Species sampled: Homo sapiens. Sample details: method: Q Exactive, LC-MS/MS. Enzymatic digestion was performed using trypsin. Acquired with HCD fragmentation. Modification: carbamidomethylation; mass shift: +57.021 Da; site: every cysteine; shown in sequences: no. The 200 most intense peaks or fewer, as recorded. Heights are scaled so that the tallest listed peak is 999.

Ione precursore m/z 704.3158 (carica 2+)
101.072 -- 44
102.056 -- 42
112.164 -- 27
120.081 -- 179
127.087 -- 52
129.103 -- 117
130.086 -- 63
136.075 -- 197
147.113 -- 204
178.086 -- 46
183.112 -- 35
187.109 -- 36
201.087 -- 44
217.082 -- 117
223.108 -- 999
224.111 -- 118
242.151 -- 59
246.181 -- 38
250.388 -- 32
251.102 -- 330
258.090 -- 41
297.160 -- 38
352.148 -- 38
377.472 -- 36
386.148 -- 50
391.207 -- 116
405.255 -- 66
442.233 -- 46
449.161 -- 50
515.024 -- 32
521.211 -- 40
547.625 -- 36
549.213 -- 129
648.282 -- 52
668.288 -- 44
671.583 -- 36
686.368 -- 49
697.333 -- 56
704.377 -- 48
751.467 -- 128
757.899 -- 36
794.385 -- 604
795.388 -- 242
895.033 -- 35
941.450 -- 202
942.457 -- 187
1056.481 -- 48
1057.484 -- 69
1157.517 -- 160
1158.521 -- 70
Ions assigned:
- imm(Q), 101.072
- imm(F), 120.081
- y1-18, 129.103
- y1-17, 130.086
- imm(Y), 136.075
- y1, 147.113
- internal-TD, 217.082
- a2, 223.108
- a2 isotope, 224.111
- y2, 246.181
- b2, 251.102
- internal-PC, 258.090
- b3, 352.148
- internal-PCQ, 386.148
- b4-18, 449.161
- internal-PCQY, 549.213
- internal-PCQYV, 648.282
- y5, 697.333
- y6, 794.385
- y6 isotope, 795.388
- y7, 941.450
- y7 isotope, 942.457
- y8, 1056.481
- y9, 1157.517
- y9 isotope, 1158.521
Proposed peptide: SYTDFPCQYVK
Estimated probability: 99%
Modifications: only the fixed ones; Calculated monoisotopic mass: 1406.6177 Da; Protein: Protein phosphatase 1 regulatory subunit 3B (PPP1R3B, Q86XI6); Species: Homo sapiens; Stretches of unproven order: S1-Y2, C7-Y9